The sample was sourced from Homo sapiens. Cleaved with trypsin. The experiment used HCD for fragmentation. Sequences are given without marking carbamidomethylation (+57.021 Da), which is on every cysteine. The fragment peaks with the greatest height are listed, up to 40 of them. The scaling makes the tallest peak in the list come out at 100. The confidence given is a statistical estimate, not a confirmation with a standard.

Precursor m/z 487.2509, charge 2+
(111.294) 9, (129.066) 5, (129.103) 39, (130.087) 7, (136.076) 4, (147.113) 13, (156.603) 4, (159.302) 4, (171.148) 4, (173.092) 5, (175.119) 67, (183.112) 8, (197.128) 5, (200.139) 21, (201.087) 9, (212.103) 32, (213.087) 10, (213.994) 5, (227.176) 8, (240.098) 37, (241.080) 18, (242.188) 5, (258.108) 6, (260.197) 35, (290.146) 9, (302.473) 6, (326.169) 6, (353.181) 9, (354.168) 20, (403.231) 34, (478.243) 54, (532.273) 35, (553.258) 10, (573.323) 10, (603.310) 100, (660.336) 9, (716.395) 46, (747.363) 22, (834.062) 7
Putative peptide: QEIAEIN[Deamidated]R
Est. probability: 0.99
Mods: deamidation on N7 | Calculated mass: 972.4876 Da | Mass error: -0.4 ppm | Matched intensity: 62% | Order not fixed by the main ion series: Q1-E2
Ions assigned:
(111.294) 9 = n/a, (129.066) 5 = n/a, (129.103) 39 = n/a, (130.087) 7 = n/a, (136.076) 4 = n/a, (147.113) 13 = n/a, (156.603) 4 = n/a, (159.302) 4 = n/a, (171.148) 4 = n/a, (173.092) 5 = AE-28 internal, (175.119) 67 = y1, (183.112) 8 = n/a, (197.128) 5 = n/a, (200.139) 21 = n/a, (201.087) 9 = AE internal, (212.103) 32 = n/a, (213.087) 10 = n/a, (213.994) 5 = n/a, (227.176) 8 = n/a, (240.098) 37 = b2-18, (241.080) 18 = b2-17, (242.188) 5 = n/a, (258.108) 6 = b2, (260.197) 35 = n/a, (290.146) 9 = y2, (302.473) 6 = n/a, (326.169) 6 = n/a, (353.181) 9 = b3-18, (354.168) 20 = b3-17, (403.231) 34 = y3, (478.243) 54 = prec-18^2, (532.273) 35 = y4, (553.258) 10 = b5-18, (573.323) 10 = n/a, (603.310) 100 = y5, (660.336) 9 = n/a, (716.395) 46 = y6, (747.363) 22 = n/a, (834.062) 7 = n/a